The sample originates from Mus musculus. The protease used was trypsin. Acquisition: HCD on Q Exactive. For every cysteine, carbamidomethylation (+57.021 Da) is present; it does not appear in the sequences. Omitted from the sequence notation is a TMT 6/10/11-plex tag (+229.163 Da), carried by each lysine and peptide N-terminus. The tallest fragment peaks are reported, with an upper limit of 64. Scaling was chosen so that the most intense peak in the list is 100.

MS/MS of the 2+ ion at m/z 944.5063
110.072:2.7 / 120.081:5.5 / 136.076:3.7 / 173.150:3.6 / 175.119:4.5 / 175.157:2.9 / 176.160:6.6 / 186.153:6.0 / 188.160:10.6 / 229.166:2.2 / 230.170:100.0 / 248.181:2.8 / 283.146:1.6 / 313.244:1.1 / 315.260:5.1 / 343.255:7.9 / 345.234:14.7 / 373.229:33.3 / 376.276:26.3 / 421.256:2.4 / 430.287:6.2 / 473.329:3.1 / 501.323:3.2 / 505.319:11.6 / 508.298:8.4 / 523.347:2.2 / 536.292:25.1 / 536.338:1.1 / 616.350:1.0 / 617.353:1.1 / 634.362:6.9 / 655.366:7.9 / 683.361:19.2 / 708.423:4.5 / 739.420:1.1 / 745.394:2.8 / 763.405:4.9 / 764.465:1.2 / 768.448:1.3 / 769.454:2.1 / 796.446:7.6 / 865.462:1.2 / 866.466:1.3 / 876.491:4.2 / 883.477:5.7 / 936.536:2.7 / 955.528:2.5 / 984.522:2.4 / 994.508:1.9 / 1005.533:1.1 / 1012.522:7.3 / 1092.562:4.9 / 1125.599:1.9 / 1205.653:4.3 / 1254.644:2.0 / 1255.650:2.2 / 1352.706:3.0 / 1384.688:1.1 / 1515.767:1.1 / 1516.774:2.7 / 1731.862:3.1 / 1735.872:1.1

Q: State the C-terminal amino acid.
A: Residue: lysine (K).

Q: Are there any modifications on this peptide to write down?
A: Yes. Modification list: methylation on E1.

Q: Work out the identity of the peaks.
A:
- y1, 376.276
- y2, 505.319
- y3, 634.362
- y4, 763.405
- y5, 876.491
- y6, 1005.533
- y7, 1092.562
- y8, 1205.653
- y9, 1352.706
- y10, 1515.767
- b1, 373.229
- b2, 536.292
- b3, 683.361
- b4, 796.446
- b5, 883.477
- b6, 1012.522
- b7, 1125.599
- b8, 1254.644
- y3-H2O, 616.350
- y4-H2O, 745.394
- b5-H2O, 865.462
- b6-H2O, 994.508
- a1, 345.234
- a2, 508.298
- a3, 655.366
- a4, 768.448
- a6, 984.522
- imm. F, 120.081
- imm. Y, 136.076
- whole tag, 230.170
- b5-H2O isotope, 866.466
- b8 isotope, 1255.650

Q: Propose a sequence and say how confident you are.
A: E[+14.0157]YFLSEIEEEK
Assignment confidence: good, 90%

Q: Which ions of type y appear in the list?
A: y1, y2, y3, y4, y5, y6, y7, y8, y9 and y10.